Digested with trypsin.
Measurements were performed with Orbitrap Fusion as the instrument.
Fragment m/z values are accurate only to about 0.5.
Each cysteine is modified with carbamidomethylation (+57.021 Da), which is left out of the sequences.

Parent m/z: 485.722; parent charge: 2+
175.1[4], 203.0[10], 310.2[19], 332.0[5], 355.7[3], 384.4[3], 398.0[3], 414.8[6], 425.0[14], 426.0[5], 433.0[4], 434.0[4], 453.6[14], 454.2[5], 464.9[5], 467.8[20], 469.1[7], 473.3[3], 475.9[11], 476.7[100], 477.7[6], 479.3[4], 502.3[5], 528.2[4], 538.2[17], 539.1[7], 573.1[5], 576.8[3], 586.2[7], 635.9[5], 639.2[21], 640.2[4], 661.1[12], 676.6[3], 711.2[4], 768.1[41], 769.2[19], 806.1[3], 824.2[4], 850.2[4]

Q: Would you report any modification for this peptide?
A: No modifications to list.

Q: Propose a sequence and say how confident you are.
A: SDETIDYK
Confidence: fairly high

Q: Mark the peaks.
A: [(203.0, "b2"), (310.2, "y2"), (332.0, "b3"), (425.0, "y3"), (426.0, "y3 iso1"), (433.0, "b4"), (476.7, "parent-18^2"), (528.2, "b5-18"), (538.2, "y4"), (539.1, "y4 iso1"), (639.2, "y5"), (640.2, "y5 iso1"), (661.1, "b6"), (768.1, "y6"), (769.2, "y6 iso1"), (806.1, "b7-18"), (824.2, "b7")]

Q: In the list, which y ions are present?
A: y2, y3, y4, y5 and y6.

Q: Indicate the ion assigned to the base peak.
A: The ion observed at m/z 476.7 is parent-18^2. It represents the whole peptide after loss of water.

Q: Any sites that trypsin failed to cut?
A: Zero missed sites.

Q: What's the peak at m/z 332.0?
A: The signal at m/z 332.0 corresponds to b3, namely the first 3 residues (SDE), charge 1+.